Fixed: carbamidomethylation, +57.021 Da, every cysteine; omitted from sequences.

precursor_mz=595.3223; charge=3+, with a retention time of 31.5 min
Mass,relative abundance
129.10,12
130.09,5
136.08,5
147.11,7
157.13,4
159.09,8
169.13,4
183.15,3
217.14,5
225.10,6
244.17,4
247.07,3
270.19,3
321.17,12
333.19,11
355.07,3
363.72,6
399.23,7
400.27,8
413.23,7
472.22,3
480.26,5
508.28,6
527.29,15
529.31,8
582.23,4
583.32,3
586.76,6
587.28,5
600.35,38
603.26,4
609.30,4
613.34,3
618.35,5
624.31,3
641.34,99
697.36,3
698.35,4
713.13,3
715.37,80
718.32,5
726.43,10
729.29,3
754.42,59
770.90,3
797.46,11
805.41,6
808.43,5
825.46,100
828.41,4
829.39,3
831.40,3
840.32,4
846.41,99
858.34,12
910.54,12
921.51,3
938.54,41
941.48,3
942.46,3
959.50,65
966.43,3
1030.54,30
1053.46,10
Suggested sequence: RIEQNLALMDAERPK
Reliability: 0.99
Modified residues: none
Theoretical neutral mass: 1782.9411 Da
Error: +2.3 ppm
Share of listed intensity explained: 84%
Bonds covered: 13 of 14
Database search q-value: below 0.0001
Protein's organism: Sordaria macrospora
Stretches of unproven order: R1-I2
Assigned peaks: 129.10: y1-H2O+; 130.09: y1-NH3+; 147.11: y1+; 244.17: y2+; 247.07: int(MD); 270.19: b2+; 321.17: b5++; 399.23: b3+; 400.27: y3+; 413.23: b7++; 472.22: int(DAER); 480.26: y8++; 527.29: b4+; 529.31: y4+; 583.32: y5-NH3+; 600.35: y5+; 613.34: a5+; 624.31: b5-NH3+; 641.34: b5+; 697.36: y6-H2O+; 698.35: y6-NH3+; 715.37: y6+; 726.43: a6+; 754.42: b6+; 770.90: b13++; 797.46: a7+; 808.43: b7-NH3+; 825.46: b7+; 828.41: y7-H2O+; 829.39: y7-NH3+; 846.41: y7+; 910.54: a8+; 921.51: b8-NH3+; 938.54: b8+; 959.50: y8+; 1030.54: y9+

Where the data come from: The sample was taken from Sordaria macrospora. The peptides come from proteins digested with trypsin.